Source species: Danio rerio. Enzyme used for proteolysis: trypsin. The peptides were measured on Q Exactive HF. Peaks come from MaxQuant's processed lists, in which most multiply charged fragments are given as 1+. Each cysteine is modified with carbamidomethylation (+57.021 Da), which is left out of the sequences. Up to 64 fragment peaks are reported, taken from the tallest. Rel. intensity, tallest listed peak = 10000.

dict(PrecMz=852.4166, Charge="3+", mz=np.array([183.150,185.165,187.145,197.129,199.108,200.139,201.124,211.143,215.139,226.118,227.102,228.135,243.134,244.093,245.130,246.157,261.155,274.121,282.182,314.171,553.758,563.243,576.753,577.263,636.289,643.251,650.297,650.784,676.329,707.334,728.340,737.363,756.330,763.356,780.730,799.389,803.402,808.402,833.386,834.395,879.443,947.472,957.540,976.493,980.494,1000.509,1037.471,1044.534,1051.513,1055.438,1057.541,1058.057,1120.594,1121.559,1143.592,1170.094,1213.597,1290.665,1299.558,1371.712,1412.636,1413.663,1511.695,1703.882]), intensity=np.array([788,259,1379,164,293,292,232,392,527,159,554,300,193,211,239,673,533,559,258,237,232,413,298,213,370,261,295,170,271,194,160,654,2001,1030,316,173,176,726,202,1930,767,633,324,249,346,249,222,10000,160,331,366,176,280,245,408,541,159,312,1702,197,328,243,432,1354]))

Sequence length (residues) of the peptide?
Its length is 23 residues.

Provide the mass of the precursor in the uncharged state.
2554.228 Da, where the mass equals 3 times (m/z − 1.00728).

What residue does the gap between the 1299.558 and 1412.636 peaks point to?
The gap amounts to 113.078; the matching residue is leucine or isoleucine (L/I) at residue mass 113.084.

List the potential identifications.
  FNDEHIPDSPFIVPIASLSDDAR	99%

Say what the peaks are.
246.157 = y2; 563.243 = y5; 676.329 = y6; 763.356 = y7; 834.395 = y8; 947.472 = y9; 1044.534 = y10; 1143.592 = y11; 643.251 = b5; 756.330 = b6; 1055.438 = b9; 576.753 = b10++; 1299.558 = b11; 650.297 = b11++; 1412.636 = b12; 1511.695 = b13; 728.340 = a6; 183.150 = internal-IP-CO; 197.129 = internal-VP; 201.124 = internal-SL; 211.143 = internal-IP; 245.130 = internal-PF; 282.182 = internal-PIA

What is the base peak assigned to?
Identity of m/z 1044.534: y10 - the last 10 residues (PIASLSDDAR), charge 1+.

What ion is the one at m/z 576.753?
m/z 576.753, ion b10++, the first 10 residues (FNDEHIPDSP), charge 2+.

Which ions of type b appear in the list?
b5, b6, b9, b10, b11, b12 and b13.

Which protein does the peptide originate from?
Filamin-C isoform X1 (flncb, A0AC58J9J5), residues 2436 to 2458.